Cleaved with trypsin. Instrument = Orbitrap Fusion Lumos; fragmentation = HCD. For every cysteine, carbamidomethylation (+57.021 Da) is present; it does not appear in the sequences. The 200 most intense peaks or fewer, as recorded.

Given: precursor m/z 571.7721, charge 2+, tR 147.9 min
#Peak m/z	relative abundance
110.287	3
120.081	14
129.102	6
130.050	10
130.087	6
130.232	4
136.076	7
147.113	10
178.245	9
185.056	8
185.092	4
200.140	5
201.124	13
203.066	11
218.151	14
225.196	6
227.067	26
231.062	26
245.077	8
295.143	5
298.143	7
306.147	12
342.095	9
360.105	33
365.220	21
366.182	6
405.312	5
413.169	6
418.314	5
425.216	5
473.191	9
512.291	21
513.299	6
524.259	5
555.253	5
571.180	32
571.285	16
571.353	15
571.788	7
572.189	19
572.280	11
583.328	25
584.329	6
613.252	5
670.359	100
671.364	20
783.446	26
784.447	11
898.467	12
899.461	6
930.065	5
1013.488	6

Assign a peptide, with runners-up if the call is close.
1. (+42.01)-SDDLSAFFAK, 99%

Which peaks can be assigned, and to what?
670.359 [y6]; 360.105 [b3]; 783.446 [y7]; 231.062 [internal-DD]; 227.067 [b2-H2O]; 583.328 [y5]; 512.291 [y4]; 365.220 [y3]; 671.364 [y6 M+1]; 120.081 [imm. F]; 218.151 [y2]; 201.124 [y2-NH3]; 898.467 [y8]; 306.147 [internal-SAF]; 203.066 [internal-DD-CO]; 784.447 [y7 M+1]; 147.113 [y1]; 130.050 [b1]; 342.095 [b3-H2O]; 473.191 [b4]; 245.077 [b2]; 584.329 [y5 M+1]; 1013.488 [y9]; 366.182 [internal-AFF]; 130.087 [y1-NH3]; 129.102 [y1-H2O]; 295.143 [internal-FF]; 613.252 [b6-H2O]; 200.140 [y2-H2O]

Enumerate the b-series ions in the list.
b1, b2, b3 and b4.

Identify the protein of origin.
Protein CDV3 homolog (CELE_F42A10.5, Q20310), residues 2 to 11.